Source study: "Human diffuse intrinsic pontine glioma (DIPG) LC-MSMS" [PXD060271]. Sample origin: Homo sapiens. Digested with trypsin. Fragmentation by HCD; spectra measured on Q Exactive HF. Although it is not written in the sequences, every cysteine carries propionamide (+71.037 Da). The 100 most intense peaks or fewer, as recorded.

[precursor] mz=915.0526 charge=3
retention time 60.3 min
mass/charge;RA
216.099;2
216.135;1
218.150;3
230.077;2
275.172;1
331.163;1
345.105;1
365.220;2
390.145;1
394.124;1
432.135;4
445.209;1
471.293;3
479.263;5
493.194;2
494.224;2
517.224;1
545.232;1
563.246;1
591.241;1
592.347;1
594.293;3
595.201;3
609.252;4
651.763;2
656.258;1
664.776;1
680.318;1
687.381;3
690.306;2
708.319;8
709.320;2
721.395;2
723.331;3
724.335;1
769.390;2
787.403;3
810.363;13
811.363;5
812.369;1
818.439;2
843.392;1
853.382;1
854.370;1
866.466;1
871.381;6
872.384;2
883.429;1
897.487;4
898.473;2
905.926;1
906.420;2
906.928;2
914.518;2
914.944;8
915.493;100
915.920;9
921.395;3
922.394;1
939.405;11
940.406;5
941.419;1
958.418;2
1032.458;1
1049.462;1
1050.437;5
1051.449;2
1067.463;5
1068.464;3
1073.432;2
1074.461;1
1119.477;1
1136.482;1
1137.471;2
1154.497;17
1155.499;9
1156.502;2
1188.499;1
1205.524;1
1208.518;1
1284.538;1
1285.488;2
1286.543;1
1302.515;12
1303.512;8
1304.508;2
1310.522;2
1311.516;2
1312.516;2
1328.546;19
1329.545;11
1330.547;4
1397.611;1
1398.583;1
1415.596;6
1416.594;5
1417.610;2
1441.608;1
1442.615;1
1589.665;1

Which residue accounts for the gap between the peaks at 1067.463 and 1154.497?
The spacing comes out at 87.034. That corresponds to serine (S), residue mass 87.032.

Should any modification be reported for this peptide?
Negative.

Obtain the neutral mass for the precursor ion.
M = (m/z − 1.00728) × 3 = 2742.136 Da.

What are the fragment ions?
- y2 +AK, 218.150
- y3 +F, 365.220
- y4 +N, 479.263
- y5 +D, 594.293
- y6 +E, 723.331
- y7 +S, 810.363
- y8 +E, 939.405
- y9 +Q, 1067.463
- y10 +S, 1154.497
- y11 +C, 1328.546
- y11^2, 664.776
- b2 +SK, 216.135
- b3 +D, 331.163
- b4 +Y, 494.224
- b5 +D, 609.252
- b6 +V, 708.319
- b7 +Y, 871.381
- b8 +S, 958.418
- b9 +D, 1073.432
- b11 +ND, 1302.515
- b11^2, 651.763
- b12 +I, 1415.596
- y8-H2O, 921.395
- y9-H2O, 1049.462
- y9-NH3, 1050.437
- y10-H2O, 1136.482
- y10-NH3, 1137.471
- y11-H2O, 1310.522
- y11-NH3, 1311.516
- y11-NH3^2, 656.258
- b5-H2O, 591.241
- b6-H2O, 690.306
- b7-H2O, 853.382
- b11-NH3, 1285.488
- b12-NH3, 1398.583
- a7, 843.392
- int SQ, 216.099
- int DN, 230.077
- int DND, 345.105
- int CSQ, 390.145
- int DYD, 394.124
- int SDND, 432.135
- int DYDV, 493.194
- b6 iso1, 709.320
- y6 iso1, 724.335
- y7 iso1, 811.363
- y7 iso2, 812.369
- b7 iso1, 872.384
- y8-H2O iso1, 922.394
- y8 iso1, 940.406
- y9-NH3 iso1, 1051.449
- y9 iso1, 1068.464
- y10 iso1, 1155.499
- y10 iso2, 1156.502
- b11 iso1, 1303.512
- b11 iso2, 1304.508
- y11-NH3 iso1, 1312.516
- y11 iso1, 1329.545
- y11 iso2, 1330.547
- b12 iso1, 1416.594

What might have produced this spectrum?
SKDYDVYSDNDICSQESEDNFAK
Confidence in the match: 99%